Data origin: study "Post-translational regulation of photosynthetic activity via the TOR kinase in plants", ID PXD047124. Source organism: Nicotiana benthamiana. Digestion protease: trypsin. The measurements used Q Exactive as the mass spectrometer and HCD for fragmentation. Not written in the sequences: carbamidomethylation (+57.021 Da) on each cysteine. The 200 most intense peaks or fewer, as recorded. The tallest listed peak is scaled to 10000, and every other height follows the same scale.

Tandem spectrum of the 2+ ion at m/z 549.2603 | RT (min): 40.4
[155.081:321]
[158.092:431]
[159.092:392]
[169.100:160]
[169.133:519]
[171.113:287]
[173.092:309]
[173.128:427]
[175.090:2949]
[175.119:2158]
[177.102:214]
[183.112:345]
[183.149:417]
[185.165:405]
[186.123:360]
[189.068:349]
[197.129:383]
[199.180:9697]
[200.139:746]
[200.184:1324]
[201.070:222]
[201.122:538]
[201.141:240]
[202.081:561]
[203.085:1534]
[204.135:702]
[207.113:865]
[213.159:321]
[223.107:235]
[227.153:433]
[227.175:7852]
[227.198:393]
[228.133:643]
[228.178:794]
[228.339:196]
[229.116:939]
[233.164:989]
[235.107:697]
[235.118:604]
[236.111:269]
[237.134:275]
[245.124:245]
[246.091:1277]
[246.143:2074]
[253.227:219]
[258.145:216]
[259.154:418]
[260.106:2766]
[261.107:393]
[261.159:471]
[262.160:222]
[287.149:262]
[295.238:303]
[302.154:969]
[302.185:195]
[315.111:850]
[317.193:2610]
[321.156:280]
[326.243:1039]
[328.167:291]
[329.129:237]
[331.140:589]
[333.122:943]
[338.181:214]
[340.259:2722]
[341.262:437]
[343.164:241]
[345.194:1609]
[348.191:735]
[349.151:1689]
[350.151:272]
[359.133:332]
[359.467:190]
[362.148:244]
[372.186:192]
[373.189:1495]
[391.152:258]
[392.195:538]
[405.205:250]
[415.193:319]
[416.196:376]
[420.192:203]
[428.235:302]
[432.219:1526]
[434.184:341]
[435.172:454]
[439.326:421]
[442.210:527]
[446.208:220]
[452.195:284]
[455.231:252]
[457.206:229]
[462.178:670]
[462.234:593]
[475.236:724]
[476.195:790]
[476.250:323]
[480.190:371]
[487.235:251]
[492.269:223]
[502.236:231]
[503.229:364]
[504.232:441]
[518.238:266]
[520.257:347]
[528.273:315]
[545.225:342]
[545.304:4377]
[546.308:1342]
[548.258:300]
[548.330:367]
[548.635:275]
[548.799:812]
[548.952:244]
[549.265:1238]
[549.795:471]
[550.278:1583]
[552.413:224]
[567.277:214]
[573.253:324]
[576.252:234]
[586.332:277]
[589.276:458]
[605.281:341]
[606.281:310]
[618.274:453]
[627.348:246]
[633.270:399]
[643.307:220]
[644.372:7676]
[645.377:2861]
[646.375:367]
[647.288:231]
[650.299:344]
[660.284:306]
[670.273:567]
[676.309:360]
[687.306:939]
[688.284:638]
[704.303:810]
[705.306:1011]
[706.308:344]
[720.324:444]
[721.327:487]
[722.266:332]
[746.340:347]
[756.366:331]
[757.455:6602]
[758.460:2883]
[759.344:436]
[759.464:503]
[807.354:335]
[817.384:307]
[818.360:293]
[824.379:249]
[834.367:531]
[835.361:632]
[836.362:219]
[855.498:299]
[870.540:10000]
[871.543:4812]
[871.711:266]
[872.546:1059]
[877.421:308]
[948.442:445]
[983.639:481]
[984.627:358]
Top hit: AMGIMNSFIN 0.90
Modified residues: none; Molecular formula: C47H76N12O14S2; Monoisotopic mass: 1096.5045 Da; Backbone bonds with an ion: 7 of 9; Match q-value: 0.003
Fragment annotation: a2 (175.090), b2 (203.085), y2-H2O (228.133), y2-NH3 (229.116), y2 (246.143), b3 (260.106), b3 isotope (261.107), a4 (345.194), b4 (373.189), y4-H2O (462.234), b5 (504.232), b6 (618.274), b7-NH3 (688.284), b7 (705.306), b7 isotope (706.308), b8-H2O (834.367), y8-H2O (877.421)